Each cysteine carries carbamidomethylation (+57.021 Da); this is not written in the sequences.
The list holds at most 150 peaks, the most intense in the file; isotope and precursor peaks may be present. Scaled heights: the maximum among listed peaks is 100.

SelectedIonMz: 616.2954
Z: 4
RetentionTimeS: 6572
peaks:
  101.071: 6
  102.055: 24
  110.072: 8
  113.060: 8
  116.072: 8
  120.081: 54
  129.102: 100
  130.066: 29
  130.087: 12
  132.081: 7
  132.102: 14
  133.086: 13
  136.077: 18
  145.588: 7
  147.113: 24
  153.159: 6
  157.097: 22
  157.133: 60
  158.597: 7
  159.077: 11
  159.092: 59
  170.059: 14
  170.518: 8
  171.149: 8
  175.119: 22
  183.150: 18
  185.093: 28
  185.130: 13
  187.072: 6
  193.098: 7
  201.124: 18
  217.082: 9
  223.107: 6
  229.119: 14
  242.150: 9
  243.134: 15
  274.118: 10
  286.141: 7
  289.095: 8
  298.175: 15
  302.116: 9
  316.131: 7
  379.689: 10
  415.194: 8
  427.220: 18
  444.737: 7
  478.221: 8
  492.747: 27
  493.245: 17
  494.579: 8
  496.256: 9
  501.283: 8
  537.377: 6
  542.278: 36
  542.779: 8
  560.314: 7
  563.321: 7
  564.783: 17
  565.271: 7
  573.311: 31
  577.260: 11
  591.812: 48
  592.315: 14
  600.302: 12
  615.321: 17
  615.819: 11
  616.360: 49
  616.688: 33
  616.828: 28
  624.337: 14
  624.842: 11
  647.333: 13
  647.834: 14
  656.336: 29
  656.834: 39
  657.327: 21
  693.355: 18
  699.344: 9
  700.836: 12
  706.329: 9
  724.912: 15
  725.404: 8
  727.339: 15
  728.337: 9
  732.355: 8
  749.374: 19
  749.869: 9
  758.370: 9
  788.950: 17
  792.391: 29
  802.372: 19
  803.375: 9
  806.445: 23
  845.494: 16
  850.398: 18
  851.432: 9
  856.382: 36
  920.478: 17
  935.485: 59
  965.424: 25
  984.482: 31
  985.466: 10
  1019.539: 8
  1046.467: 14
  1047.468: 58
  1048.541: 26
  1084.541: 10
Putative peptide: IKDSFN(deam)GSDWEVVKEEM(ox)IYR
Estimated confidence: 80%
Lower-ranked matches: anything else (prob. 20%)
Precursor neutral mass: 2461.152 Da
Identified fragments: 175.119 y1 | 727.339 y5 | 856.382 y6 | 984.482 y7 | 492.747 y7++ | 542.278 y8++ | 591.812 y9++ | 656.336 y10++ | 749.374 y11++ | 706.329 b6 | 850.398 b8 | 965.424 b9 | 792.391 y6-CH4SO | 920.478 y7-CH4SO | 624.337 y10-CH4SO++ | 647.333 y10-H2O++ | 427.220 b4-NH3 | 573.311 b5-H2O | 415.194 int(WEV) | 102.055 immonium E | 120.081 immonium F | 136.077 immonium Y | 159.092 immonium W | 493.245 y7++ iso1 | 542.779 y8++ iso1 | 592.315 y9++ iso1 | 624.842 y10-CH4SO++ iso1 | 647.834 y10-H2O++ iso1 | 656.834 y10++ iso1 | 728.337 y5 iso1 | 749.869 y11++ iso1

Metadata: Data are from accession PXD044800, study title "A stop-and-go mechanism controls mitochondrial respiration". The biological material was derived from Saccharomyces cerevisiae. Sample details: material: mitochondria. Cleavage enzyme: trypsin. The spectra were recorded on Orbitrap Exploris 480.